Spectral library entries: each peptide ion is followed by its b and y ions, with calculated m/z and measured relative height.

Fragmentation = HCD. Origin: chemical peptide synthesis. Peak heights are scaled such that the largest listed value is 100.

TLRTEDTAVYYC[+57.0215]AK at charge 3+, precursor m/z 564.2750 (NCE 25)
147.113 5 y1
215.139 2 b2
218.150 1 y2
352.657 8 y5^2+
378.181 5 y3
402.191 6 y6^2+
409.206 5 b7^2+
444.725 8 b8^2+
494.259 1 b9^2+
541.244 21 y4
601.330 2 b5
704.307 44 y5
716.357 7 b6
738.843 100 y12^2+
795.385 14 y13^2+
803.376 21 y6
817.405 10 b7
874.413 4 y7
888.442 31 b8
987.511 11 b9

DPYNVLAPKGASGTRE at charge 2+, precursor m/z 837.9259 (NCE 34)
148.060 2 y1
213.087 16 b2
376.150 20 b3
403.212 2 y8^2+
451.738 8 y9^2+
487.257 3 y10^2+
490.193 45 b4
543.799 5 y11^2+
549.263 5 y5
589.262 38 b5
593.333 4 y12^2+
620.300 3 y6
650.354 9 y13^2+
677.321 17 y7
702.346 12 b6
731.886 4 y14^2+
773.383 14 b7
780.412 24 y15^2+
805.416 6 y8
902.469 100 y9
973.506 53 y10
1086.590 51 y11
1185.659 12 y12
1299.702 10 y13
1462.765 2 y14

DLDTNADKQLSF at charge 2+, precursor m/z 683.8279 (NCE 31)
166.086 65 y1
229.118 50 b2
253.118 100 y2
344.145 29 b3
366.202 3 y3
437.201 3 b8^2+
445.193 16 b4
494.261 4 y4
501.230 4 b9^2+
557.772 3 b10^2+
559.236 5 b5
601.288 4 b11^2+
622.356 8 y5
626.314 2 y11^2+
630.273 14 b6
737.383 18 y6
745.300 13 b7
808.420 16 y7
873.395 10 b8
922.463 19 y8
1001.453 38 b9
1023.511 11 y9
1114.537 26 b10
1138.537 15 y10
1201.570 3 b11

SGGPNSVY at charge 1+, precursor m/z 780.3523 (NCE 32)
182.081 12 y1
202.082 21 b3
299.135 100 b4
413.178 71 b5
500.210 87 b6
579.277 48 y5
599.278 50 b7
636.299 15 y6

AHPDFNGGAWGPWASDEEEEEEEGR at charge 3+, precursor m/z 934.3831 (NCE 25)
209.103 30 b2
232.140 7 y2
361.183 9 y3
490.226 21 y4
555.741 11 b11^2+
604.268 8 b12^2+
619.268 11 y5
697.307 8 b13^2+
732.826 10 b14^2+
748.311 29 y6
776.342 9 b15^2+
796.337 9 b8
846.337 94 y14^2+
867.374 67 b9
874.848 46 y15^2+
877.353 32 y7
967.887 35 y16^2+
1006.396 26 y8
1053.454 69 b10
1110.475 84 b11
1135.439 20 y9
1250.465 42 y10
1297.023 7 y23^2+
1337.498 100 y11
1408.535 25 y12
1464.644 9 b14

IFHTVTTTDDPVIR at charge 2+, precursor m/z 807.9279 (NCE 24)
175.119 8 y1
261.160 3 b2
288.203 4 y2
387.271 2 y3
398.219 48 b3
484.324 77 y4
499.266 26 b4
558.798 4 y10^2+
598.335 30 b5
599.351 18 y5
609.322 2 y11^2+
614.796 1 b11^2+
677.852 100 y12^2+
699.382 9 b6
751.386 16 y13^2+
800.430 3 b7
815.426 15 y7
901.478 2 b8
916.473 19 y8
1016.505 4 b9
1017.521 64 y9
1116.589 30 y10
1131.532 19 b10
1217.637 37 y11
1327.653 1 b12
1354.696 4 y12
1440.737 1 b13

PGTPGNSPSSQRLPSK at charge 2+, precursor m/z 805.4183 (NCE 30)
155.081 4 b2
256.129 9 b3
331.198 11 y3
444.282 2 y4
611.278 2 b7
677.857 100 y13^2+
688.849 3 b14^2+
728.381 10 y14^2+
732.365 3 b15^2+
756.892 4 y15^2+
999.558 24 y9
1086.590 7 y10
1200.633 3 y11
1257.655 4 y12
1279.639 3 b13
1354.707 11 y13

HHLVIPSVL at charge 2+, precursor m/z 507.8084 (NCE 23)
132.102 20 y1
231.170 18 y2
275.125 7 b2
300.684 3 b5^2+
349.211 10 b6^2+
388.209 3 b3
392.727 20 b7^2+
415.255 61 y4
442.261 10 b8^2+
487.278 18 b4
528.339 7 y5
600.362 100 b5
784.446 42 b7
883.515 29 b8

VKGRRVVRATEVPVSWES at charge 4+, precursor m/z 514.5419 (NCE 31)
106.050 24 y1
235.092 5 y2
418.258 5 b11^3+
421.172 1 y3
451.281 23 b12^3+
483.632 41 b13^3+
516.655 56 b14^3+
545.665 100 b15^3+
607.692 50 b16^3+
626.883 4 b11^2+
650.706 25 b17^3+
676.418 17 b12^2+
774.478 16 b14^2+
817.994 11 b15^2+
911.034 6 b16^2+

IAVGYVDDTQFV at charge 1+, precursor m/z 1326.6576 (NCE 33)
118.086 12 y1
185.128 80 b2
265.155 12 y2
284.197 33 b3
341.218 55 b4
393.213 5 y3
494.261 5 y4
504.282 100 b5
603.350 27 b6
718.377 15 b7
833.404 18 b8
934.452 5 b9
1062.510 5 b10